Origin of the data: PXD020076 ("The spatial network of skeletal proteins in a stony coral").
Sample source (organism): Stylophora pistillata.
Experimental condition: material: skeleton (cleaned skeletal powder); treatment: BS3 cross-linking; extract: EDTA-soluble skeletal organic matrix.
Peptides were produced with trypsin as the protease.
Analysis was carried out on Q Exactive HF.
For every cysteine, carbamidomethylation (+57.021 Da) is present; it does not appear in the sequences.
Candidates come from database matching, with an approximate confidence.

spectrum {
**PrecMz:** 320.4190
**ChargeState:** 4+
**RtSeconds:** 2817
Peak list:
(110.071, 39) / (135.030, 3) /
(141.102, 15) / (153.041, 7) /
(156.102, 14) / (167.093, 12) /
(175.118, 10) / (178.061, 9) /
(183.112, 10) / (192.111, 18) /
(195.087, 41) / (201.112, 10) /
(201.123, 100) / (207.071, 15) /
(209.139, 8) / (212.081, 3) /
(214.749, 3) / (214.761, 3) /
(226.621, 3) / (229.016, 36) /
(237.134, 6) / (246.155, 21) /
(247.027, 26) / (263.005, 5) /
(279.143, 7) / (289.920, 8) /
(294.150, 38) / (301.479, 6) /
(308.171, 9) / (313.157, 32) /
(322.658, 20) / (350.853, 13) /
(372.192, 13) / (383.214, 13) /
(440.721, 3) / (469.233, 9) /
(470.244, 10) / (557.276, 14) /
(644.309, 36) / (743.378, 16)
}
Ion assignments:
- 110.071: imm. H
- 167.093: internal GH-CO
- 175.118: y1
- 192.111: y3^2
- 195.087: internal GH
- 201.123: a2
- 209.139: internal HV-CO
- 226.621: y4-H2O^2
- 237.134: internal HV
- 246.155: y2
- 279.143: y5^2
- 294.150: y8^3
- 308.171: internal LGH
- 313.157: y9^3
- 322.658: y6^2
- 350.853: y10^3
- 372.192: y7^2
- 383.214: y3
- 440.721: y8^2
- 469.233: y9^2
- 470.244: y4
- 557.276: y5
- 644.309: y6
- 743.378: y7
Peptide call: DILGHVSSSHAR
Estimated probability: 0.99
Modifications: none | Chemical formula: C53H87N19O18 | Calculated monoisotopic mass: 1277.6476 Da | Mass error: -0.6 ppm | Intensity explained: 74% | Backbone bonds with an ion: 10 of 11 | Neutral mass: 1277.647 Da | Order not shown by the fragments: D1-I2